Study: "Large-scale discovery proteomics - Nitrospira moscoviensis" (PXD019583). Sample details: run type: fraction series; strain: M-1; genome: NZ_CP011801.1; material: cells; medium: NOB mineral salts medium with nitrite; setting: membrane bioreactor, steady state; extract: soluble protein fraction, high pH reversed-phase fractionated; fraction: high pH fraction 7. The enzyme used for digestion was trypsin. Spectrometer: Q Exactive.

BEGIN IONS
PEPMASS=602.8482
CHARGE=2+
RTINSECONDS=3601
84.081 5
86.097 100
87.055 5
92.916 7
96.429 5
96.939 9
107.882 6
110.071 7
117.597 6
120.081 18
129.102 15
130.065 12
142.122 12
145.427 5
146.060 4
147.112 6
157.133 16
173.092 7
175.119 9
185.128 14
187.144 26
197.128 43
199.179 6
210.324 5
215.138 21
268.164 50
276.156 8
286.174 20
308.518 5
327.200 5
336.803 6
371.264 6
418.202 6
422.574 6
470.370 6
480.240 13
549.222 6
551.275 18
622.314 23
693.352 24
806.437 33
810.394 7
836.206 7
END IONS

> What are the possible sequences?
ITAIIAAAGFEK
Posterior probability: 99%

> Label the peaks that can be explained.
K-NH3 immonium 84.08; L/I immonium 86.10; F immonium 120.08; y1-H2O 129.10; y1 147.11; internal AI-CO 157.13; internal TA 173.09; internal AI 185.13; a2 187.14; b2-H2O 197.13; b2 215.14; b3-H2O 268.16; y2 276.16; b3 286.17; internal IAAA 327.20; y4 480.24; y5 551.28; y6 622.31; y7 693.35; y8 806.44

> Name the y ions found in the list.
y1, y2, y4, y5, y6, y7 and y8.

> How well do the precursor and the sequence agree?
The computed m/z is 602.8504; the error is therefore -3.7 ppm.

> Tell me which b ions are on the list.
b2 and b3.

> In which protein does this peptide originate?
Phosphoenolpyruvate mutase (pepM, A0A0K2G853), residues 296 to 307.